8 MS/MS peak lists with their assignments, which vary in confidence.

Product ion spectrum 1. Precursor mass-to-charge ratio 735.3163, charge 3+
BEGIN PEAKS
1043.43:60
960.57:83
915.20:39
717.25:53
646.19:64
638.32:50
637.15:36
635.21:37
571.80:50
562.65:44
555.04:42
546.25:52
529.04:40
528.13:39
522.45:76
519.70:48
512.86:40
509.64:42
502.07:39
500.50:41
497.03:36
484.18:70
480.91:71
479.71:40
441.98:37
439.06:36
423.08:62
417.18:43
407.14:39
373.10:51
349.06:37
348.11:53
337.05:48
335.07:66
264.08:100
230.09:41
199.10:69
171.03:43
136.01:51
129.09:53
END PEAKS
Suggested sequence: unidentified

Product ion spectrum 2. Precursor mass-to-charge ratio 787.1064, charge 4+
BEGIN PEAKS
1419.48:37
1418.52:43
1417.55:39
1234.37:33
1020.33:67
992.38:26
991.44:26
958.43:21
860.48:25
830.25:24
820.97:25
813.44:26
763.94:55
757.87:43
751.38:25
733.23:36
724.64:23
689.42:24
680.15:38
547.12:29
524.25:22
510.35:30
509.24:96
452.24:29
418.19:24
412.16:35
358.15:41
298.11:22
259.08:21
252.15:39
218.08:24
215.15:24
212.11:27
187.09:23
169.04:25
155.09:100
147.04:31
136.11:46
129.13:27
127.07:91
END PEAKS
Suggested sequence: not identified

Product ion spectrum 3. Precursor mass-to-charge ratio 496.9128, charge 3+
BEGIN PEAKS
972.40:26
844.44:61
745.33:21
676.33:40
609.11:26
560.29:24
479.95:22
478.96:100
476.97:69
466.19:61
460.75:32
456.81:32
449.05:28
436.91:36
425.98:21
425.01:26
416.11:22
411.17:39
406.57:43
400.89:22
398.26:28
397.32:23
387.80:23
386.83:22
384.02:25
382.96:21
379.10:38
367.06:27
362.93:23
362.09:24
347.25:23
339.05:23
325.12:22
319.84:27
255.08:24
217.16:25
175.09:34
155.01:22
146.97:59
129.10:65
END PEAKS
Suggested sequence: SSPFKVS(ph)PLSFGR [high, 95%]
Theoretical neutral mass: 1487.7174 Da
Mass error: -0.5 ppm
From protein: Caveolae-associated protein 2 (Cavin2, Q63918)
Protein's organism: Mus musculus
Order taken from the database: S1-S7, P8-L9, F11-G12
What each peak is: 146.97 [a2], 175.09 [y1], 339.05 [y6^2+], 362.09 [y3-NH3], 379.10 [y3], 398.26 [b7-H2O^2+], 466.19 [y4], 560.29 [y10-H3PO4^2+], 676.33 [y6], 745.33 [y7-H3PO4], 844.44 [y8-H3PO4]

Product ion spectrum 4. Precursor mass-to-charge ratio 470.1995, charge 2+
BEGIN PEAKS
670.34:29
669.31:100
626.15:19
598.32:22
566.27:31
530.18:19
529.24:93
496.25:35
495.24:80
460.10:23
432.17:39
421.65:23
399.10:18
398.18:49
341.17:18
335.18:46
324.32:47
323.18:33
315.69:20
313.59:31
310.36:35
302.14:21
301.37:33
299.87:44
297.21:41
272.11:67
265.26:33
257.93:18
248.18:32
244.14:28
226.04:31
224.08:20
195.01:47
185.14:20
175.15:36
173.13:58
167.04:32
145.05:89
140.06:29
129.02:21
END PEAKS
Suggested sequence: TAAS(ph)PGAER [very high, 99%]
Theoretical neutral mass: 938.3859 Da
Mass error: -1.5 ppm
From protein: G patch domain-containing protein 8 (Gpatch8, A2A6A1)
Protein's organism: Mus musculus
Order taken from the database: T1-A2, G6-E8
What each peak is: 145.05 [a2], 173.13 [b2], 175.15 [y1], 226.04 [b3-H2O], 244.14 [b3], 265.26 [y5^2+], 421.65 [precursor-H3PO4^2+], 432.17 [y4], 529.24 [y5], 530.18 [y5 isotope], 598.32 [y6-H3PO4], 669.31 [y7-H3PO4], 670.34 [y7-H3PO4 isotope]

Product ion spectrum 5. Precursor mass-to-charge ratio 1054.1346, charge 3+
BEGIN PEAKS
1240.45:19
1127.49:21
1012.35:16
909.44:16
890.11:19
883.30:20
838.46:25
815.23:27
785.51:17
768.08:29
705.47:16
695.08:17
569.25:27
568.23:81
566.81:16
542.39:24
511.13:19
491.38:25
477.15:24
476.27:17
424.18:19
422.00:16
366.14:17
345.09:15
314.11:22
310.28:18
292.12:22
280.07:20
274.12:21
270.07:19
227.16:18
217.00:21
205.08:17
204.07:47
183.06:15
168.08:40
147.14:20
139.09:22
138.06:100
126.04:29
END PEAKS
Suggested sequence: unknown

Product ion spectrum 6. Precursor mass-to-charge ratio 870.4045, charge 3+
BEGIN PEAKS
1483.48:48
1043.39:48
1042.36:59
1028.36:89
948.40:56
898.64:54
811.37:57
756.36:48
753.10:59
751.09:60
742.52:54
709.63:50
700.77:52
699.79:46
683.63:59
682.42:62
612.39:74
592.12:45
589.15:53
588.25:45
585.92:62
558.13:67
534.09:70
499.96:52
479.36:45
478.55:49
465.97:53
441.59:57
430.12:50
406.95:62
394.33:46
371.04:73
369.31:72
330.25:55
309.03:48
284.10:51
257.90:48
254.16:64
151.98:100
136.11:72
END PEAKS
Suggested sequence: RPGGPS(ph)PLNAVPGESASGSEPSEPPR [very high, 99%]
Theoretical neutral mass: 2608.1919 Da
Mass error: -0.1 ppm
From protein: Protein PRRC2A (Prrc2a, Q7TSC1)
Protein's organism: Mus musculus
Order taken from the database: R1-P2, G3-V11, G13-A16, S17-G18, P21-E23, P24-R26
What each peak is: 254.16 [b2], 369.31 [y3], 478.55 [y9^2+ or b9^2+], 592.12 [b13-H3PO4^2+], 612.39 [b12^2+], 682.42 [y6], 699.79 [b15-H3PO4^2+], 742.52 [y15^2+], 811.37 [y7], 898.64 [y8], 1042.36 [y10], 1043.39 [y10 isotope]

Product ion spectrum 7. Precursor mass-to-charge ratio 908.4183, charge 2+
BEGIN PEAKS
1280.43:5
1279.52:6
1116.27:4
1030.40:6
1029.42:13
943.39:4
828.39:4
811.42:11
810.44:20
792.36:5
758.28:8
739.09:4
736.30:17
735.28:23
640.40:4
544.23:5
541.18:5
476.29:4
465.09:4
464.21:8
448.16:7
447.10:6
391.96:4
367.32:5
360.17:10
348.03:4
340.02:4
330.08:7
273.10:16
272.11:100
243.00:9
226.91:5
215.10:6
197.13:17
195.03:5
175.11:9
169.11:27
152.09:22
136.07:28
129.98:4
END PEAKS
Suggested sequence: LEPVYSPAGS(ph)PPPGDPR [high, 90%]; alternatively LEPVYS(ph)PAGSPPPGDPR [very low, 5%]
Same sequence; the site is what is uncertain.
Theoretical neutral mass: 1814.8240 Da
Mass error: -1.1 ppm
From protein: Ribosomal protein S6 kinase alpha-4 (Rps6ka4, Q9Z2B9)
Protein's organism: Mus musculus
Order taken from the database: L1-E2, V4-S10, P13-D15
What each peak is (first sequence): 136.07 [Imm-Y], 175.11 [y1], 215.10 [a2], 243.00 [b2], 272.11 [y2], 340.02 [b3], 541.18 [y5], 640.40 [y13-H3PO4^2+], 735.28 [y7], 758.28 [a7], 1029.42 [y11-H3PO4], 1279.52 [y13-H3PO4], 1280.43 [y13-H3PO4 isotope]

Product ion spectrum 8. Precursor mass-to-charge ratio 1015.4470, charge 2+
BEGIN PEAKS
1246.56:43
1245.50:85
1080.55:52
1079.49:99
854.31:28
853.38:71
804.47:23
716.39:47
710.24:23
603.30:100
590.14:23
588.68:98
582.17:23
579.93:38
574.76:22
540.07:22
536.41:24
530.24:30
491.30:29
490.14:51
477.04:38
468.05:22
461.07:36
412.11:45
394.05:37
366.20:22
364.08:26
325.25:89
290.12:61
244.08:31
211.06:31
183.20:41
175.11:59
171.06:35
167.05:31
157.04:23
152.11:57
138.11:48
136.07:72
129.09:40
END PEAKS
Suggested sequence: (pyro)-QVNSTSSPS(ph)PEHLLAEDR [high, 95%]
Theoretical neutral mass: 2028.8790 Da
Mass error: +0.2 ppm
From protein: Uracil phosphoribosyltransferase homolog (Uprt, B1AVZ0)
Protein's organism: Mus musculus
Order taken from the database: Q1-V2, T5-P8, P10-H12, A15-E16
What each peak is: 157.04 [y1-H2O], 175.11 [y1], 183.20 [a2], 211.06 [b2], 290.12 [y2], 325.25 [b3], 412.11 [b4], 490.14 [y4], 574.76 [y10-H3PO4^2+], 582.17 [b6-H2O], 603.30 [y5], 710.24 [y13-H3PO4^2+], 716.39 [y6], 804.47 [y15-H3PO4^2+], 853.38 [y7 or b9-H3PO4], 1079.49 [y9], 1080.55 [y9 isotope], 1246.56 [y10]

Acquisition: The biological source of the sample is Mus musculus. Measurements were performed with Orbitrap Fusion Lumos as the instrument. Fragment tolerance: 0.5 m/z.